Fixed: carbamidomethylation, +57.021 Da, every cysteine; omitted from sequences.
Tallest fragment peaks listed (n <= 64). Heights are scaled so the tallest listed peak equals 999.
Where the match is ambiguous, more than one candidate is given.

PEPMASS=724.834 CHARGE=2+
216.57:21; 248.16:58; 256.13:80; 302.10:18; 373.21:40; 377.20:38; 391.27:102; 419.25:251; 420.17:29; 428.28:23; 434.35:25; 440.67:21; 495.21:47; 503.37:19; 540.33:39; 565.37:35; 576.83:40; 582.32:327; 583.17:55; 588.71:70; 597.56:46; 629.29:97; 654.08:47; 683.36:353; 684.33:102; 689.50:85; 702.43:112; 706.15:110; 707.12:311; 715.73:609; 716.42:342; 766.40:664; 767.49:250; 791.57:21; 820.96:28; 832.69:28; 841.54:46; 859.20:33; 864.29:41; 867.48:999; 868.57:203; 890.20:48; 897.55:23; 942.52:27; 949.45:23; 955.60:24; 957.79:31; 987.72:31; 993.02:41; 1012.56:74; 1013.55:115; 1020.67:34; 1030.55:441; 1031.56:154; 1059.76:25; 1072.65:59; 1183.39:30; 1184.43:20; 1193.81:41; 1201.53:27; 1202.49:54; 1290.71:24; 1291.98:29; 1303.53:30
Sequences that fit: {"[Formyl]-LNYYTPEYETK": "high"}
PTMs: formylation on the N-terminus
Elemental formula: C67H93N13O23
Calculated mass: 1447.6507 Da
Share of listed intensity explained: 70%
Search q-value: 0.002
Observed mass: 1447.653 Da
Residues whose order the peaks leave open: L1-N2, P6-E7, T10-K11
Ions assigned: 248.16: y2 +TK, 377.20: y3 +E, 540.33: y4 +Y, 766.40: y6 +PE, 867.48: y7 +T, 434.35: y7++, 1030.55: y8 +Y, 256.13: b2 +[Formyl]-LN, 419.25: b3 +Y, 582.32: b4 +Y, 683.36: b5 +T, 1072.65: b8 +PEY, 1201.53: b9 +E, 1012.56: y8-H2O, 1013.55: y8-NH3, 565.37: b4-NH3, 391.27: a3, 715.73: parent-H2O++, 420.17: b3 M+1, 583.17: b4 M+1, 684.33: b5 M+1, 767.49: y6 M+1, 868.57: y7 M+1, 1031.56: y8 M+1

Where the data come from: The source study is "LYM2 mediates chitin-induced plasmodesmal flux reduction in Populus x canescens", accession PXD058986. Sample: Populus tremula x Populus alba. Sample details: strain: INRA 717-1B4; material: leaf; extract: chitin bead affinity pull-down, SDS-PAGE gel slice in-gel tryptic digest. Peptides were generated by digestion with trypsin. The instrument used was LTQ Orbitrap Velos. Fragment m/z values are accurate only to about 0.5.